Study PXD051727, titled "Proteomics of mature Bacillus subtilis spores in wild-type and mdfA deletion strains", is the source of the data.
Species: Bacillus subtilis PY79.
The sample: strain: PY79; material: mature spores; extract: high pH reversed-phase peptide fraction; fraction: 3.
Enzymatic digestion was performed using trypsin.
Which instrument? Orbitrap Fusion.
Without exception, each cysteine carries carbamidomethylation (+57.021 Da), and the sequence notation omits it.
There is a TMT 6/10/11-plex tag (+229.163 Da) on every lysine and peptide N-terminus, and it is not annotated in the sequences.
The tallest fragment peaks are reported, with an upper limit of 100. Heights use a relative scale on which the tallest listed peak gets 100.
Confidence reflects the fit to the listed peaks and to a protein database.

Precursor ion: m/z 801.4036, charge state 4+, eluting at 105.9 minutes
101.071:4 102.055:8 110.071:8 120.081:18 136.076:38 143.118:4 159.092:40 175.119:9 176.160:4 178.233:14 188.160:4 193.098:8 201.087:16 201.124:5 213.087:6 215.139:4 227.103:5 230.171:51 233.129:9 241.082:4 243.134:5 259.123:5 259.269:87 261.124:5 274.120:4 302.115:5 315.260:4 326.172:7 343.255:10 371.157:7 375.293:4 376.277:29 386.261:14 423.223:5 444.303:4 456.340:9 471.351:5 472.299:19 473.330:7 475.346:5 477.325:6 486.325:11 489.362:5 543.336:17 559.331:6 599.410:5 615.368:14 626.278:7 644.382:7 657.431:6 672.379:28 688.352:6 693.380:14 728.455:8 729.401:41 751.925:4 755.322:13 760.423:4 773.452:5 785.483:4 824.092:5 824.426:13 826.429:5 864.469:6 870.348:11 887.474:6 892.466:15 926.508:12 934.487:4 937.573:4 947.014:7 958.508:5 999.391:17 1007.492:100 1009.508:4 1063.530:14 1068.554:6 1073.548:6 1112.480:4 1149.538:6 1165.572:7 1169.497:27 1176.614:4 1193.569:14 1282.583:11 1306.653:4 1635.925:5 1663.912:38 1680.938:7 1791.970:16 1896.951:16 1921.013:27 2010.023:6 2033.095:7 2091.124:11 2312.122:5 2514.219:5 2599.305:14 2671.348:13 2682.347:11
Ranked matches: {"LEAEGYDWIKQELGIEDETVGQEA and a sodium ion in place of a proton (+21.982 Da), position not fixed by the fragments": 0.90}
Protein match: Vegetative protein 296 (sufC, P80866)
Labelled peaks: y2+ (241.08); y6+ (626.28); y7+ (755.32); y8+ (870.35); y9+ (999.39); y10+ (1112.48); y11+ (1169.50); y12+ (1282.58); y15+ (1896.95); y16+ (2010.02); b1+ (343.26); b2+ (472.30); b3+ (543.34); b4+ (672.38); b5+ (729.40); b6+ (892.47); b7+ (1007.49); b8+ (1193.57); b9+ (1306.65); b10+ (1663.91); b11+ (1791.97); b12+ (1921.01); b14+ (2091.12); a1+ (315.26); a2+ (444.30); a4+ (644.38); a6+ (864.47); a8+ (1165.57); a10+ (1635.93); EA internal (201.09); TV internal (201.12); EL-CO internal (215.14); EL internal (243.13); DW-CO internal (274.12); DW internal (302.12); IK internal (471.35); KQ internal (486.33); IKQ internal (599.41); KQE internal (615.37); WIK internal (657.43); IKQE internal (728.46); Q immonium (101.07); E immonium (102.06); Y immonium (136.08); W immonium (159.09); tag ion (230.17)